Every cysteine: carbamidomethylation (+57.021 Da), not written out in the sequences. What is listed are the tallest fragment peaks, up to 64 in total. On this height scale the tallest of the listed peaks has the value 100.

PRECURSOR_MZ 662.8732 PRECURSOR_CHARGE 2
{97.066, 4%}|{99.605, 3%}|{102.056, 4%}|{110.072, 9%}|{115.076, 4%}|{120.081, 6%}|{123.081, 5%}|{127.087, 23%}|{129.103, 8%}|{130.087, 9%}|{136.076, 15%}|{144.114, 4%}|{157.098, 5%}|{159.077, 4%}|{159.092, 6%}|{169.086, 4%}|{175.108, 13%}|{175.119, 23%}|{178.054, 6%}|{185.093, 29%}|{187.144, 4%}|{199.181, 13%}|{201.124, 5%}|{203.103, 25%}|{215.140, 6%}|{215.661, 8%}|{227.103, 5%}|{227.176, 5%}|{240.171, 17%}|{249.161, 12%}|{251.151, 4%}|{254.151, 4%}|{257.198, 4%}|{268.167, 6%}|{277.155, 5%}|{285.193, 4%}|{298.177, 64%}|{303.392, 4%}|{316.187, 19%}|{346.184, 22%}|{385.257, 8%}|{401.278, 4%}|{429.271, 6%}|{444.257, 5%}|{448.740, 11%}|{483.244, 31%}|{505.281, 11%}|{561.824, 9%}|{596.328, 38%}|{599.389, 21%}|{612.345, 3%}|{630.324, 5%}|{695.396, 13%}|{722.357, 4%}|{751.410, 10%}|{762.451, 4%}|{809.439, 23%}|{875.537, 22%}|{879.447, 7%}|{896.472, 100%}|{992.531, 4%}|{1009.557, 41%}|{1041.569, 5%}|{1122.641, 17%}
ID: TTLISNVLHGNR [very high]
PTMs: none
Elemental formula: C56H97N19O18
Theoretical neutral mass: 1323.7259 Da
Backbone bonds with an ion: 10 of 11
Residues whose order the peaks leave open: G10-N11
Peak identities: y1 = 175.12 | y3 = 346.18 | y4 = 483.24 | y5 = 596.33 | y6 = 695.40 | y7 = 809.44 | y8 = 896.47 | y8^2 = 448.74 | y9 = 1009.56 | y9^2 = 505.28 | y10 = 1122.64 | y10^2 = 561.82 | y11^2 = 612.35 | b2 = 203.10 | b3 = 316.19 | b4 = 429.27 | y8-NH3 = 879.45 | y9-NH3 = 992.53 | b2-H2O = 185.09 | b3-H2O = 298.18 | a2 = 175.11 | a4 = 401.28 | internal-TL-CO = 187.14 | internal-LI-CO = 199.18 | internal-IS = 201.12 | internal-TL = 215.14 | internal-LI = 227.18 | internal-LH = 251.15 | H immonium = 110.07

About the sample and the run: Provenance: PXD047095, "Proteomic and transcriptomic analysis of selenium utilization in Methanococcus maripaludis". Sampled organism(s): Methanococcus maripaludis. Experimental condition: strain: JJ (DSM 2067); genome: CP026606; material: cells; medium: McSe medium. Protease for the digest: trypsin. Fragmentation was carried out by HCD, with Q Exactive as the instrument.